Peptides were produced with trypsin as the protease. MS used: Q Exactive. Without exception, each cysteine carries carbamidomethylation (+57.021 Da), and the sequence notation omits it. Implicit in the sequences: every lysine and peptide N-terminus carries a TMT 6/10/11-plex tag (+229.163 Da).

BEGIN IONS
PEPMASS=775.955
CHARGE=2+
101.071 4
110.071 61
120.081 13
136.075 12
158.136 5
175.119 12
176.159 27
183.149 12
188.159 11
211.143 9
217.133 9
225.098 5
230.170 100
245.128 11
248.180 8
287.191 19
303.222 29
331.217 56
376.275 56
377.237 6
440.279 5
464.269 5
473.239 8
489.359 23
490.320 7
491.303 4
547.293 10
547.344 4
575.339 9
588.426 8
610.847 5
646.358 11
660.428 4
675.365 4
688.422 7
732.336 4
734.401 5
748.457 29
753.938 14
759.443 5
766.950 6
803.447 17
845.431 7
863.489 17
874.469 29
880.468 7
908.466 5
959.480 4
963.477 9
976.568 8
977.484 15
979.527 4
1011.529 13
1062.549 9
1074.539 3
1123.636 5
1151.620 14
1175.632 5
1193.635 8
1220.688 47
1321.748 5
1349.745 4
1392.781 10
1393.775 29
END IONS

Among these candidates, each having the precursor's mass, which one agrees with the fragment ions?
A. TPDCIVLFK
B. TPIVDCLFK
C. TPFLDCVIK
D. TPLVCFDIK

Best fit: C
Matched b and y ions: 6 for A, 6 for B, 16 for C and 8 for D.

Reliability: 99%
Identified fragments:
120.081  immonium F
230.170  cleaved tag
303.222  a(1)
331.217  b(1)
376.275  y(1)
473.239  int PFLD
489.359  y(2)
547.344  a(3)
575.339  b(3)
588.426  y(3)
610.847  y(8)^2+
660.428  a(4)
688.422  b(4)
732.336  int PFLDCV
748.457  y(4)
766.950  precursor-18^2+
803.447  b(5)
863.489  y(5)
963.477  b(6)
976.568  y(6)
1062.549  b(7)
1123.636  y(7)
1175.632  b(8)
1220.688  y(8)